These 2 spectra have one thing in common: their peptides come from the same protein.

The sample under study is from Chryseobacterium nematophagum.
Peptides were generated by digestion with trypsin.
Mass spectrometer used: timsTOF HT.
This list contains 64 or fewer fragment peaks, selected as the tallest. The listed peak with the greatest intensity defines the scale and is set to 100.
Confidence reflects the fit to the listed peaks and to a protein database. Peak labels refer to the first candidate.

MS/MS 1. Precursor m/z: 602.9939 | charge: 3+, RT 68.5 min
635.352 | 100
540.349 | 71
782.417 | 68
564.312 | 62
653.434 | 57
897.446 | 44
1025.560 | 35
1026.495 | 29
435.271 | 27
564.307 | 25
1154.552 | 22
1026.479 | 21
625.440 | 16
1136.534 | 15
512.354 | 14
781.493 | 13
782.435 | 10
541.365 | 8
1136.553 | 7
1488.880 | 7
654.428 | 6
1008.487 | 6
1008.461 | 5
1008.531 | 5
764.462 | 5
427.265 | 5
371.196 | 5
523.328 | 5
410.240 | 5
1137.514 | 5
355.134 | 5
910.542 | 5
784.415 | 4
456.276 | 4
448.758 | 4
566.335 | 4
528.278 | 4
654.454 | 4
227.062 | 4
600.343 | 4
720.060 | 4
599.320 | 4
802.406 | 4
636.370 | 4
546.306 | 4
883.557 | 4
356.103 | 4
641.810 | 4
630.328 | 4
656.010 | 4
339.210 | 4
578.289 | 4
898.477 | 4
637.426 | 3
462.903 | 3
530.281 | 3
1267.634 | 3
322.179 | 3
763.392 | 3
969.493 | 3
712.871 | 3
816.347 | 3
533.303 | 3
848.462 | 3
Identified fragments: y3 (435.271), y4 (564.312), y5 (635.352), y6 (782.417), y7 (897.446), y8 (1026.495), y9 (1154.552), y10 (1267.634), b4 (427.265), b5 (540.349), b6 (653.434), b7 (781.493), b8 (910.542), b9 (1025.560), y4-H2O (546.306), y8-H2O (1008.487), y9-H2O (1136.534), y9-NH3 (1137.514), b4-NH3 (410.240), b5-NH3 (523.328), b7-NH3 (764.462), b9-NH3 (1008.531), a5 (512.354), a6 (625.440)
Proposed peptide: KVAQIIQEDFAELFR, 99%

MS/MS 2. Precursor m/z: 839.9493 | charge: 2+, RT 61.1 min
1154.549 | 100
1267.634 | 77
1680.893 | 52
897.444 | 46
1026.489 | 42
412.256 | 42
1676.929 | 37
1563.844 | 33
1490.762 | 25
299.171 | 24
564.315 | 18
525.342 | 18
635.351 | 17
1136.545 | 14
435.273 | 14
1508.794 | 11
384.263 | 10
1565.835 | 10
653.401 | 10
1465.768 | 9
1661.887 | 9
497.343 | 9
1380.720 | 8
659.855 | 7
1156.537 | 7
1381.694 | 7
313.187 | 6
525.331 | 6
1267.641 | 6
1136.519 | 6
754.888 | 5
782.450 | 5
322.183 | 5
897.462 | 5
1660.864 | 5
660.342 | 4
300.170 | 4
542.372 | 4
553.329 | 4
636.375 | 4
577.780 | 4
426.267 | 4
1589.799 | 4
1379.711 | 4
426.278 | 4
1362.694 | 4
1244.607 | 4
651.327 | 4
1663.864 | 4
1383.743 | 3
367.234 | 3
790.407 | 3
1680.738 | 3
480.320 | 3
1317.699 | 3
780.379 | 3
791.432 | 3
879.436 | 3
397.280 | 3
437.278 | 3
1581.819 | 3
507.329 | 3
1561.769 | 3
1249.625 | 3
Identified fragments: y2 (322.183), y3 (435.273), y4 (564.315), y5 (635.351), y7 (897.444), y8 (1026.489), y9 (1154.549), y9++ (577.780), y10 (1267.634), y11 (1380.720), y12 (1508.794), y12++ (754.888), y13++ (790.407), b3 (299.171), b4 (412.256), b5 (525.342), b6 (653.401), b7 (782.450), b8 (897.462), b11 (1244.607), y7-H2O (879.436), y9-H2O (1136.545), y10-H2O (1249.625), y11-H2O (1362.694), y12-H2O (1490.762), b5-H2O (507.329), b6-NH3 (636.375), a4 (384.263), a5 (497.343), AQI internal (313.187)
Proposed peptide: VAQIIQEDFAELFR, 99%

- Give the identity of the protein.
  Ribosome-binding factor A (rbfA, A0A3M7TGP9).

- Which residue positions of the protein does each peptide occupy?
  KVAQIIQEDFAELFR (8-22), VAQIIQEDFAELFR (9-22).

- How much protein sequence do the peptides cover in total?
  Covered residues: 15/119 (13%).